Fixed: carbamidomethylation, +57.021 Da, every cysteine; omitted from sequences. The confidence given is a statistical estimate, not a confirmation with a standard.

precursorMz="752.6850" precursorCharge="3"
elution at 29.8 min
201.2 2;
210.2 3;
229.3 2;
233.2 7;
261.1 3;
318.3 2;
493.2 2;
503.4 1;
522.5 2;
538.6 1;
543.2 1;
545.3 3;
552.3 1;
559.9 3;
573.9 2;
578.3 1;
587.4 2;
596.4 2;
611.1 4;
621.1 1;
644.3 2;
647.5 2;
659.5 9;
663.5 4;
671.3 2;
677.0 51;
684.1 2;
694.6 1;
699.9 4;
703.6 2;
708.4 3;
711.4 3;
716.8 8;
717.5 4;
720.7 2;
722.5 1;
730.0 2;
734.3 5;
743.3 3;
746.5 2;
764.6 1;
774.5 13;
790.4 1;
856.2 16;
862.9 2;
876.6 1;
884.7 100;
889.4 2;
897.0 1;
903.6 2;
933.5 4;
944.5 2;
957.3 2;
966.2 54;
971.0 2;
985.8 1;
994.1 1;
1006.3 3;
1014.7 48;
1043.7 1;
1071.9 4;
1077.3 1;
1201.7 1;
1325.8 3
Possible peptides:
  LDPYGYDDVERSGEATEAIR	99%
Modifications: none; Monoisotopic mass: 2255.0342 Da; Error: -0.5 ppm; Explained intensity: 75%; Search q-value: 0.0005; Neutral mass: 2255.033 Da; Order not shown by the fragments: V9-E10, S12-G13, E14-R20
Marked peaks: 201.2 = a2; 545.3 = y10^2; 659.5 = y12^2; 677.0 = y18^3; 716.8 = y13^2; 734.3 = b13^2; 774.5 = y14^2; 856.2 = y15^2; 884.7 = y16^2; 933.5 = y9; 966.2 = y17^2; 1014.7 = y18^2; 1071.9 = y19^2

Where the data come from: Recorded for this sample: run type: fraction series; organism: Candidatus Nanohaloarchaeum antarcticus with Halorubrum lacusprofundi (enrichment co-culture); material: cells (whole cell protein extract); extract: SDS-PAGE gel slice, in-gel trypsin digest; fraction: gel slice 175-315 kDa. Proteolytic enzyme: trypsin. These spectra were measured on Orbitrap Fusion Lumos. The fragment scans are low resolution (about ±0.5 m/z).